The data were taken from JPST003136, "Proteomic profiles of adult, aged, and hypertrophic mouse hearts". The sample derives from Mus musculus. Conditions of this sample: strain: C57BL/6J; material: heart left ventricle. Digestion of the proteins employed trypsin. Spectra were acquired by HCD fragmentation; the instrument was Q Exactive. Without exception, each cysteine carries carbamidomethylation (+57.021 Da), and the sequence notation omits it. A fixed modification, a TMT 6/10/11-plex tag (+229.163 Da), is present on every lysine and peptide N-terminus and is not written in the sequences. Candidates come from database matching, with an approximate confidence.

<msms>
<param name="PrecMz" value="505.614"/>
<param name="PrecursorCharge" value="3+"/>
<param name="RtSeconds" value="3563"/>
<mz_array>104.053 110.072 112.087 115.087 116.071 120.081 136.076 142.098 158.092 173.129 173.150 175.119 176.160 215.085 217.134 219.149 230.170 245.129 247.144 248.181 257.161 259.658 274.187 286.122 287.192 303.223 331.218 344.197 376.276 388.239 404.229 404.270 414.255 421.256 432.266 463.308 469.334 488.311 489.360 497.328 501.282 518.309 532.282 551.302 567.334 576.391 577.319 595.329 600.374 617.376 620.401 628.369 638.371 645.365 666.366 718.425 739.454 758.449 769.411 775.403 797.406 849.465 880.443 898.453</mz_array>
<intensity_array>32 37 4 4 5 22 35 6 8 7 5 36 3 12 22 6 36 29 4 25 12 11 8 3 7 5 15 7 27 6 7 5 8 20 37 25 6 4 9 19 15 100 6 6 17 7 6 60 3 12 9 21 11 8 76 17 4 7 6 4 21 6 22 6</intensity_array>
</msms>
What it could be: {"TTYAMTVPFVR": "99%"}
Modified residues: only the fixed ones
Calculated monoisotopic mass: 1513.8166 Da
From protein: Trifunctional enzyme subunit alpha, mitochondrial (Hadha, Q8BMS1)
Protein positions: 269-279
Protein's organism: Mus musculus
Peptide ends: one end was not made by the enzyme
Residues the ladder does not order: none
Interpreted peaks: 104.05 (imm. M); 112.09 (imm. R-NH3); 120.08 (imm. F); 136.08 (imm. Y); 158.09 (y1-NH3); 175.12 (y1); 217.13 (int. PF-CO); 219.15 (int. FV-CO); 230.17 (cleaved tag); 245.13 (int. PF); 247.14 (int. FV); 257.16 (y2-NH3); 259.66 (y4²⁺); 274.19 (y2); 303.22 (a1); 331.22 (b1); 344.20 (int. VPF); 404.23 (y3-NH3); 404.27 (a2); 414.26 (b2-H2O); 421.26 (y3); 432.27 (b2); 501.28 (y4-NH3); 518.31 (y4); 567.33 (a3); 577.32 (b3-H2O); 595.33 (b3); 617.38 (y5); 638.37 (a4); 666.37 (b4); 718.43 (y6); 769.41 (a5); 797.41 (b5); 849.47 (y7); 880.44 (b6-H2O); 898.45 (b6)